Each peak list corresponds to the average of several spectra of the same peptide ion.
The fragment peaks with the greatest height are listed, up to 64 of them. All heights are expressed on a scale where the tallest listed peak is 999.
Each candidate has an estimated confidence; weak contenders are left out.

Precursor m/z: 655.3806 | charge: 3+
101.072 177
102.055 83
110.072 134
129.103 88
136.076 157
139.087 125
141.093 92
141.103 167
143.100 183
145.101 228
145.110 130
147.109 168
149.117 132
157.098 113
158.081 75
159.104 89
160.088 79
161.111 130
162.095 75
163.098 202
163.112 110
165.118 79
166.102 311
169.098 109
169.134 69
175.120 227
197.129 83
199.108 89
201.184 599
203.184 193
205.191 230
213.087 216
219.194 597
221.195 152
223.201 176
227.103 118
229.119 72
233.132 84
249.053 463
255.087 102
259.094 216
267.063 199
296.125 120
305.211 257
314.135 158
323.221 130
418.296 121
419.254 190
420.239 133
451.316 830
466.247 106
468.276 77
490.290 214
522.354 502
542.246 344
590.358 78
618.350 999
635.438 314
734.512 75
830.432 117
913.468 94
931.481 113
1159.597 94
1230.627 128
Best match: (itraq8)-NAQPDTLDAVLAK(itraq8) (almost certain)
Modifications: an iTRAQ 8-plex tag on the N-terminus and an iTRAQ 8-plex tag on K13
Formula: C72[13C]14H146N22[15N]2O27
Calculated mass: 1963.1200 Da
Source protein: UDP-N-acetylglucosamine 1-carboxyvinyltransferase (murA, P0A749)
Position in protein: 253-265
Organism: Escherichia coli
Labelled peaks: 101.07 = immonium Q; 296.13 = int. PDT-18; 305.21 = intact tag; 314.14 = int. PDT; 419.25 = b1; 451.32 = y1; 490.29 = b2; 522.35 = y2; 542.25 = int. PDTLD; 590.36 = a3; 618.35 = b3; 635.44 = y3; 734.51 = y4; 830.43 = b5; 913.47 = b6-18; 931.48 = b6; 1159.60 = b8; 1230.63 = b9

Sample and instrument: Species of origin: Escherichia coli. The peptide ions were fragmented by HCD.